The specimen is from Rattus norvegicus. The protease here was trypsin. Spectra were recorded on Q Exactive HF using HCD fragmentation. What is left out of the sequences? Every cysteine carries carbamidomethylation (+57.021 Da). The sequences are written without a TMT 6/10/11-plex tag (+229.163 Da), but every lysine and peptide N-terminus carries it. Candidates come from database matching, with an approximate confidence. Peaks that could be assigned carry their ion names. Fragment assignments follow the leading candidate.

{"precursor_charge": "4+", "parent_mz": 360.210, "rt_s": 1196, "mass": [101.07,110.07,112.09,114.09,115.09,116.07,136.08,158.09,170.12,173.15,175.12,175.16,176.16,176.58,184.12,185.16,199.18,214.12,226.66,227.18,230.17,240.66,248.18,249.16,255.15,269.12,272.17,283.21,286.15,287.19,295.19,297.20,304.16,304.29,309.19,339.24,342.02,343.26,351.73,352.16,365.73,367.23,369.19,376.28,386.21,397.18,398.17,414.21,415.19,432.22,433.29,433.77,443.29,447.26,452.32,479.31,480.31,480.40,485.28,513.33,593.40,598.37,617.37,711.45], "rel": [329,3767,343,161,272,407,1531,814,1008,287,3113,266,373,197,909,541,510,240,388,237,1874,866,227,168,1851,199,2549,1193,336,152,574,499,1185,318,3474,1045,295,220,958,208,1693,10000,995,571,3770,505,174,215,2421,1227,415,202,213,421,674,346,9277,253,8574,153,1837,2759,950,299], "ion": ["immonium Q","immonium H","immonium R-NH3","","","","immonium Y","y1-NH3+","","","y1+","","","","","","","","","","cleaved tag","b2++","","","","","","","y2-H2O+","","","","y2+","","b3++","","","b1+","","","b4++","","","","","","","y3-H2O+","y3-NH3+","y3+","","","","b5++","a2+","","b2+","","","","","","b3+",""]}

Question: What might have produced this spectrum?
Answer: LHHLYIQER (99%)
Probably mixed in: HLLVNPR, charge 3, m/z 359.90; its peaks: y2+ 272.17, y3+ 386.21, y4+ 485.28, b3+ 593.40, y5+ 598.37, y6+ 711.45